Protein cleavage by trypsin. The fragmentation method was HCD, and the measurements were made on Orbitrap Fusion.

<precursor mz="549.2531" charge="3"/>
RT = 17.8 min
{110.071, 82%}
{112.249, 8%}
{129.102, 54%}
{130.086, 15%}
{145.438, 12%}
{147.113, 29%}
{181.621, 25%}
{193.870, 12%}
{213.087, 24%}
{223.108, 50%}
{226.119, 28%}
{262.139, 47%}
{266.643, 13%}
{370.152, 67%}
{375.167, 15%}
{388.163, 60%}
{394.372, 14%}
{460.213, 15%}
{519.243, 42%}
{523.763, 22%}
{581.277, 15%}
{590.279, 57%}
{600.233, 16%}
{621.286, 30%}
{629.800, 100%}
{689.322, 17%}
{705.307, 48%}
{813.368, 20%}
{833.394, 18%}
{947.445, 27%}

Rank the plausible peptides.
SYHPDVNKDAGAEDK
Est. probability: 99%
Other possibilities: none found

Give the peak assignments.
110.071: immonium H
129.102: y1-H2O
130.086: y1-NH3
147.113: y1
213.087: internal-PD
223.108: a2
262.139: y2
370.152: b3-H2O
388.163: b3
519.243: y5
523.763: y10++
581.277: y11++
590.279: y6
621.286: y12-NH3++
629.800: y12++
689.322: y13-H2O++
705.307: y7
833.394: y8
947.445: y9

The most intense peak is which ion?
What appears at m/z 629.800 is y12++, namely the last 12 residues (PDVNKDAGAEDK), charge 2+.

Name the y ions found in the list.
y1, y2, y5, y6, y7, y8, y9, y10, y11 and y12.

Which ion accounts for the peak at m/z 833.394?
m/z 833.394 is labelled y8, which refers to the last 8 residues (KDAGAEDK), charge 1+.

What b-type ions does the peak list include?
b3.